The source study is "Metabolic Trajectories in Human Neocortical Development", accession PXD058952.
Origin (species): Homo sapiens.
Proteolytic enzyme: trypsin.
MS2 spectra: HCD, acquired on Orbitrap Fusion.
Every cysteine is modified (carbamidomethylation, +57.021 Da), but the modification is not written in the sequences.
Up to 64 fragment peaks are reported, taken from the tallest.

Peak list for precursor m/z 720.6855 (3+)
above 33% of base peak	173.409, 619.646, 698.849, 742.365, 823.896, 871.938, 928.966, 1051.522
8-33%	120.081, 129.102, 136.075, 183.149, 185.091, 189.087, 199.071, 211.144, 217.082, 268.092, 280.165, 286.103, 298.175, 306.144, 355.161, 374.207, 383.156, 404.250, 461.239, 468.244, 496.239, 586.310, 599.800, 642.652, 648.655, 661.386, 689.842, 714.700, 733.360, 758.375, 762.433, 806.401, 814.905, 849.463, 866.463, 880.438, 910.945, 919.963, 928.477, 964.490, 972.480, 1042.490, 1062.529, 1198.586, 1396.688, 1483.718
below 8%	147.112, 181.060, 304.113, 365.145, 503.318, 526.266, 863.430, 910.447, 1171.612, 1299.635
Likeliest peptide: ESSPLYSPTFSDSTSAVKEK 0.99
Modified residues: none; Molecular formula: C94H146N22O36; Matched intensity: 75%; From protein: Microtubule-associated protein 1B (MAP1B, P46821); Position in protein: 1791-1810
Fragment matches:
147.11 → y1
404.25 → y3
503.32 → y4
661.39 → y6
762.43 → y7
849.46 → y8
964.49 → y9
1051.52 → y10
526.27 → y10++
1198.59 → y11
599.80 → y11++
1299.64 → y12
1396.69 → y13
698.85 → y13++
1483.72 → y14
742.37 → y14++
823.90 → y15++
880.44 → y16++
928.97 → y17++
619.65 → y17+++
972.48 → y18++
648.66 → y18+++
217.08 → b2
304.11 → b3
129.10 → y1-H2O
689.84 → y13-H2O++
733.36 → y14-H2O++
919.96 → y17-H2O++
199.07 → b2-H2O
286.10 → b3-H2O
383.16 → b4-H2O
496.24 → b5-H2O
189.09 → a2
183.15 → internal PL-CO
185.09 → internal SP
211.14 → internal PL
280.17 → internal SPL-H2O
298.18 → internal SPL
374.21 → internal PLY
461.24 → internal SPLY
120.08 → imm(F)
136.08 → imm(Y)